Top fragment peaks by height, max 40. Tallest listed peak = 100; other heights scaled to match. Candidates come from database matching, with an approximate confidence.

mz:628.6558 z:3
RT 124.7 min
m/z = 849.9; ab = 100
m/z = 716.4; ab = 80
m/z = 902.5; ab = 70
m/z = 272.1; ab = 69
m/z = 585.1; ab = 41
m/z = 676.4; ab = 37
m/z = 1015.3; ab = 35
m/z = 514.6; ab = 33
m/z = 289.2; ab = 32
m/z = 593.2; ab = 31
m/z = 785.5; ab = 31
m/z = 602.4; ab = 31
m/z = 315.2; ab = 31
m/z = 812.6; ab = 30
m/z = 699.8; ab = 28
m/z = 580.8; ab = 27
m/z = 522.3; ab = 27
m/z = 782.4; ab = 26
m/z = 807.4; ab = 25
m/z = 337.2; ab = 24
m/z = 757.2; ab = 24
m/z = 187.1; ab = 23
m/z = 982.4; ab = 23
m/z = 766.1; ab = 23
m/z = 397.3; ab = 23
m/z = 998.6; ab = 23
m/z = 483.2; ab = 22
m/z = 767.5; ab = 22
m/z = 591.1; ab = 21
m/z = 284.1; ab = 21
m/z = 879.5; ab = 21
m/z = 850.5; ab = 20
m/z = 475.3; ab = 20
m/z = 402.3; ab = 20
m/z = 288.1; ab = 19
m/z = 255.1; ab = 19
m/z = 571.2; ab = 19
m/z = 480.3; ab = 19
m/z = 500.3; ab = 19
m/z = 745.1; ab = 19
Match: SVGAGN(+0.98)GC(+57.02)AAPELKPWLR [65%]
Neutral mass: 1882.946 Da
Peak identities:
* 187.1 = b2
* 288.1 = y2
* 315.2 = b4
* 571.2 = y4
* 591.1 = y10^2
* 593.2 = b13^2
* 699.8 = y12^2
* 757.2 = y13^2
* 785.5 = y14^2
* 812.6 = y6
* 849.9 = y16^2

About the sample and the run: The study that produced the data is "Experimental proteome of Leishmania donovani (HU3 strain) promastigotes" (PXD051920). The sample analysed here came from Leishmania donovani. Sample details: strain: HU3; material: promastigote cells; time: mid-logarithmic growth phase; medium: RPMI with 10% fetal bovine serum and hemin. For digestion, trypsin was used. Instrument: LTQ Orbitrap Velos. Low-resolution MS/MS; allow 0.5 m/z on fragment masses.